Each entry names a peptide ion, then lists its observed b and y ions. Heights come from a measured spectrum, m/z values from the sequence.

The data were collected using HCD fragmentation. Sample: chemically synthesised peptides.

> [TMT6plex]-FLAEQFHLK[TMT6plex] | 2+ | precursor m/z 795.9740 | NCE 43
376.276 [7100] "y1"
377.239 [10000] "b1"
489.360 [5298] "y2"
490.323 [5400] "b2"
561.360 [4600] "b3"
626.419 [3401] "y3"
690.402 [5898] "b4"
773.487 [1400] "y4"
818.461 [6299] "b5"
901.546 [400] "y5"
965.529 [2600] "b6"
1030.588 [300] "y6"
1101.625 [300] "y7"
1102.588 [900] "b7"
1214.709 [300] "y8"

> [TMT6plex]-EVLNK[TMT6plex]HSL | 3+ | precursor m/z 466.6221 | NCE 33
110.071 [3601] "imm H"
132.102 [300] "y1"
219.134 [1000] "y2"
356.193 [600] "y3"
359.213 [400] "b1"
414.250 [300] "y5 2+"
458.281 [1200] "b2"
521.837 [10000] "b5 2+"
571.365 [700] "b3"
590.366 [1300] "b6 2+"
685.408 [200] "b4"

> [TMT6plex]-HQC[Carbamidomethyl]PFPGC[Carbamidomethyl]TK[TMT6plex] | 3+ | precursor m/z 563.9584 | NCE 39
184.118 [100] "b1 2+"
248.147 [1600] "b2 2+"
319.181 [300] "y3 2+"
328.163 [7998] "b3 2+"
367.229 [3999] "b1"
376.276 [2800] "y1"
376.689 [1100] "b4 2+"
396.218 [3000] "y5 2+"
450.223 [400] "b5 2+"
469.752 [100] "y6 2+"
477.323 [3000] "y2"
495.288 [4299] "b2"
637.354 [2200] "y3"
655.318 [5898] "b3"
694.376 [4700] "y4"
752.371 [300] "b4"
791.428 [10000] "y5"
899.440 [1100] "b5"
938.497 [300] "y6"
1035.549 [100] "y7"

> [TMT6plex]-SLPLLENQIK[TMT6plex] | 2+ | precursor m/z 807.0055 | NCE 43
317.202 [10000] "b1"
376.276 [4199] "y1"
430.286 [5200] "b2"
489.360 [1500] "y2"
527.339 [700] "b3"
617.418 [700] "y3"
640.423 [2000] "b4"
731.461 [1100] "y4"
753.507 [800] "b5"
860.504 [600] "y5"
882.550 [500] "b6"
973.588 [500] "y6"
996.593 [300] "b7"
1086.672 [100] "y7"
1124.651 [300] "b8"
1183.725 [700] "y8"

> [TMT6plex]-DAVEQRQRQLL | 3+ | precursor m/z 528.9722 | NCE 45
132.102 [1500] "y1"
245.186 [400] "y2"
345.197 [4700] "b1"
416.234 [10000] "b2"
464.756 [900] "b6 2+"
471.286 [2600] "y7 2+"
515.303 [6602] "b3"
528.785 [700] "b7 2+"
535.807 [200] "y8 2+"
585.341 [400] "y9 2+"
606.836 [2100] "b8 2+"
620.860 [1899] "y10 2+"
644.345 [3301] "b4"
657.404 [800] "y5"
772.404 [400] "b5"

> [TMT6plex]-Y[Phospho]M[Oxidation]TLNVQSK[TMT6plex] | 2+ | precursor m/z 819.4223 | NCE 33
376.276 [7700] "y1"
463.308 [10000] "y2"
473.200 [6201] "b1"
591.366 [8101] "y3"
620.235 [1300] "b2"
690.435 [3999] "y4"
721.283 [800] "b3"
804.478 [5601] "y5"
834.367 [1500] "b4"
917.562 [3601] "y6"
948.410 [1801] "b5"
1018.609 [1300] "y7"
1047.478 [1500] "b6"
1165.645 [400] "y8"
1175.537 [1000] "b7"

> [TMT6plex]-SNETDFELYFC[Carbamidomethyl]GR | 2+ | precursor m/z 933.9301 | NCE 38
175.119 [3899] "y1"
232.140 [2000] "y2"
317.202 [3601] "b1"
392.171 [1801] "y3"
431.245 [2300] "b2"
539.240 [2200] "y4"
560.288 [3401] "b3"
661.335 [1600] "b4"
702.303 [1899] "y5"
776.362 [10000] "b5"
815.387 [4199] "y6"
923.431 [2500] "b6"
944.429 [800] "y7"
1052.473 [7100] "b7"
1091.498 [7202] "y8"
1165.557 [3101] "b8"
1206.525 [1100] "y9"
1307.573 [1400] "y10"
1328.621 [1300] "b9"
1436.615 [500] "y11"
1475.689 [200] "b10"
1550.658 [600] "y12"
1692.741 [500] "b12"

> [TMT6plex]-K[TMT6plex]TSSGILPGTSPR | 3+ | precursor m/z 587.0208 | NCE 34
175.119 [1801] "y1"
272.172 [1500] "y2"
294.218 [800] "b1 2+"
307.666 [1700] "y6 2+"
344.742 [700] "b2 2+"
359.204 [500] "y3"
388.258 [1300] "b3 2+"
431.774 [1700] "b4 2+"
460.284 [9302] "b5 2+"
516.826 [8599] "b6 2+"
517.273 [1400] "y5"
573.368 [7202] "b7 2+"
614.326 [10000] "y6"
621.895 [200] "b8 2+"
650.405 [900] "b9 2+"
688.476 [200] "b2"
700.929 [300] "b10 2+"
727.410 [2300] "y7"
744.445 [300] "b11 2+"
775.508 [300] "b3"
792.972 [400] "b12 2+"
840.494 [500] "y8"
862.540 [400] "b4"
897.515 [1100] "y9"
919.561 [2600] "b5"
984.547 [1100] "y10"
1032.645 [2400] "b6"
1071.579 [1100] "y11"
1145.729 [1600] "b7"
1172.627 [1899] "y12"

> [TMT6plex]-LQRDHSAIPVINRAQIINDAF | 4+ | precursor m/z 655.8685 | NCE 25
166.086 [4822] "y1"
237.123 [714] "y2"
371.724 [179] "b4 2+"
416.573 [179] "b9 3+"
466.193 [179] "y4"
575.830 [1250] "b8 2+"
577.339 [536] "b13 3+"
601.018 [536] "b14 3+"
643.704 [2856] "b15 3+"
673.891 [893] "b10 2+"
681.399 [5537] "b16 3+"
719.094 [4822] "b17 3+"
757.108 [1964] "b18 3+"
795.450 [8750] "b19 3+"
819.129 [10000] "b20 3+"

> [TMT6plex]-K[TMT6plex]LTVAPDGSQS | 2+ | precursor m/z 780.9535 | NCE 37
106.050 [500] "y1"
234.108 [1200] "y2"
378.162 [100] "y4"
486.336 [10000] "b5 2+"
493.189 [200] "y5"
534.863 [400] "b6 2+"
587.428 [3999] "b1"
590.242 [3000] "y6"
592.376 [5098] "b7 2+"
620.887 [1700] "b8 2+"
661.279 [700] "y7"
664.403 [1200] "b9 2+"
700.512 [2000] "b2"
728.432 [300] "b10 2+"
801.560 [3899] "b3"
900.628 [3601] "b4"
971.665 [3501] "b5"
1183.745 [500] "b7"
1240.767 [300] "b8"
1327.799 [200] "b9"